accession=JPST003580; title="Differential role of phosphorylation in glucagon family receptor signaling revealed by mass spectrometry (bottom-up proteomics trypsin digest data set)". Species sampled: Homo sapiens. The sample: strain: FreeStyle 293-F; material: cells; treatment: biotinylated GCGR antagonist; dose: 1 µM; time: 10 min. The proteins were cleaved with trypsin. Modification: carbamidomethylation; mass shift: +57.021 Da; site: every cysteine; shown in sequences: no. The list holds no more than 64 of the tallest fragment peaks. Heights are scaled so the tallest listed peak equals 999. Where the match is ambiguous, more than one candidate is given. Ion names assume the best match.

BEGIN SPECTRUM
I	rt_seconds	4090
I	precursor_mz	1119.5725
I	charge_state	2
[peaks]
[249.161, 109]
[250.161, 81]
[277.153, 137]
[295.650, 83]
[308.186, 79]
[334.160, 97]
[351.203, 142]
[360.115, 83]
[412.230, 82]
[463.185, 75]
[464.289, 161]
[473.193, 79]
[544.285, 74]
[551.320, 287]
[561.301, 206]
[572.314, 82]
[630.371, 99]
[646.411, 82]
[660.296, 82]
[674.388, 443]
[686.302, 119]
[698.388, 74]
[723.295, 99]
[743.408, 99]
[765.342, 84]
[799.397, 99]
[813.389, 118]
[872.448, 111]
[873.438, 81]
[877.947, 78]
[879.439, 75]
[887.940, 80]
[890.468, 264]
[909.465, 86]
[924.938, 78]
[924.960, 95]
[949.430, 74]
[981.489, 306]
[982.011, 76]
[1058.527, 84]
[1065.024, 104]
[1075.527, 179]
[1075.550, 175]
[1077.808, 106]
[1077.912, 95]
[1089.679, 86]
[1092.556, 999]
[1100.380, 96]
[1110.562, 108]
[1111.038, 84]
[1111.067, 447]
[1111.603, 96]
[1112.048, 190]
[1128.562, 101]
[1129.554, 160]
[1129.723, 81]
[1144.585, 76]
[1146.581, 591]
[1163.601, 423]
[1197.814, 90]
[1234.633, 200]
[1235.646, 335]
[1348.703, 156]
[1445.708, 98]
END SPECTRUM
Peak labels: no assignments
Sequence: unassigned
Measured neutral mass: 2237.130 Da